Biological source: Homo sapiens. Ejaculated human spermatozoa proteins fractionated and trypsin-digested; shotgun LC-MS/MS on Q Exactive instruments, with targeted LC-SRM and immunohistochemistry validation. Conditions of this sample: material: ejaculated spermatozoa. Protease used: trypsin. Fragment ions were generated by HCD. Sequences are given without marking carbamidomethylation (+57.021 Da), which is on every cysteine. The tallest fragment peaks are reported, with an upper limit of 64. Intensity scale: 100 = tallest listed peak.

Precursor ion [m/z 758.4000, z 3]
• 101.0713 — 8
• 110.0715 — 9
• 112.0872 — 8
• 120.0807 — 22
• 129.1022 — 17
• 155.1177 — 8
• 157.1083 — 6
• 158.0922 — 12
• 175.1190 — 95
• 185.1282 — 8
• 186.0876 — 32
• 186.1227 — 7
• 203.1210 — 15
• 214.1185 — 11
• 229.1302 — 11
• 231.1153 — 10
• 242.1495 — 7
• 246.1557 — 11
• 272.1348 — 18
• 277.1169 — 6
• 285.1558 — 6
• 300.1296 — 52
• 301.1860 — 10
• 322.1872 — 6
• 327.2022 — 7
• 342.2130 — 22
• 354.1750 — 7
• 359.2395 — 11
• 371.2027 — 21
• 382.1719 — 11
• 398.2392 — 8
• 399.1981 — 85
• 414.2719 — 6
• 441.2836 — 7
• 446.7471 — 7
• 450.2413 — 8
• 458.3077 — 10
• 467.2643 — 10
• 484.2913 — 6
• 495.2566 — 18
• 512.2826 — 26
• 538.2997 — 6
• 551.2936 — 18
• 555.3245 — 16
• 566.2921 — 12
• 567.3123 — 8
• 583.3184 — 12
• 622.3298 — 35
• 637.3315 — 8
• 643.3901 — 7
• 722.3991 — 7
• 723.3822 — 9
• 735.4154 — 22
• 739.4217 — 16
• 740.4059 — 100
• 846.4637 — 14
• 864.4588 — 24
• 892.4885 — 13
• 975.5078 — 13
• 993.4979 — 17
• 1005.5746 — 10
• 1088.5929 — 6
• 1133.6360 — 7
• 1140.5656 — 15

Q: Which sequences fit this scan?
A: IKEEHLAALQFEEIATQFR (98%)

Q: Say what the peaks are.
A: 101.07: Imm-Q; 110.07: Imm-H; 112.09: Imm-R-NH3; 120.08: Imm-F; 157.11: y1-H2O; 158.09: y1-NH3; 175.12: y1; 322.19: y2; 446.75: b8++; 450.24: y3; 551.29: y4; 567.31: b10++; 622.33: y5; 637.33: b5; 735.42: y6; 864.46: y7; 892.49: b8; 993.50: y8; 1005.57: b9; 1133.64: b10; 1140.57: y9

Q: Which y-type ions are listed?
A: y1, y2, y3, y4, y5, y6, y7, y8 and y9.

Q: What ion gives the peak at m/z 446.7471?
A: The signal at m/z 446.7471 is annotated b8++: the first 8 residues (IKEEHLAA), charge 2+.